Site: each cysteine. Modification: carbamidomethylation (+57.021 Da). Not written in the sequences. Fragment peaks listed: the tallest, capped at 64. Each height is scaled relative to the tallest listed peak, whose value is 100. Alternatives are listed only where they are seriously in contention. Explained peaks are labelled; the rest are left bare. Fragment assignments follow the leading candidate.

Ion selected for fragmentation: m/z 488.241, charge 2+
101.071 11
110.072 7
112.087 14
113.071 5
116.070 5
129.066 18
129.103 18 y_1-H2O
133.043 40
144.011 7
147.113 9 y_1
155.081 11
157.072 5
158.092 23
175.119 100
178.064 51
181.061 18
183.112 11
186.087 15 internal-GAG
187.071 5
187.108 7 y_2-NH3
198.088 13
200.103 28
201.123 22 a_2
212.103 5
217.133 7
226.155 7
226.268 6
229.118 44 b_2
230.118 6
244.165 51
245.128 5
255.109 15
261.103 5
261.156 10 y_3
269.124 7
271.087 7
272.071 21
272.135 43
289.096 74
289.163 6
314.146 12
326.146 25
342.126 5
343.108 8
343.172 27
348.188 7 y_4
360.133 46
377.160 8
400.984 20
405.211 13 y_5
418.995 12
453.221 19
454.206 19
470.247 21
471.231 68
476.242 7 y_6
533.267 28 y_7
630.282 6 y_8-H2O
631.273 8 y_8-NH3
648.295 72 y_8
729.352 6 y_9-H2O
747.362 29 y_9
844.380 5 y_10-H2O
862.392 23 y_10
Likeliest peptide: IDVN[Deamidated]GAGSGGK, very strong
Monoisotopic mass: 974.4669 Da | Intensity explained: 26% | Bonds covered: 9 of 10 | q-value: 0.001 | Measured neutral mass: 974.467 Da | Residues the ladder does not order: none

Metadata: Cleaved with trypsin. Tandem mass spectra were obtained on Orbitrap Exploris 480.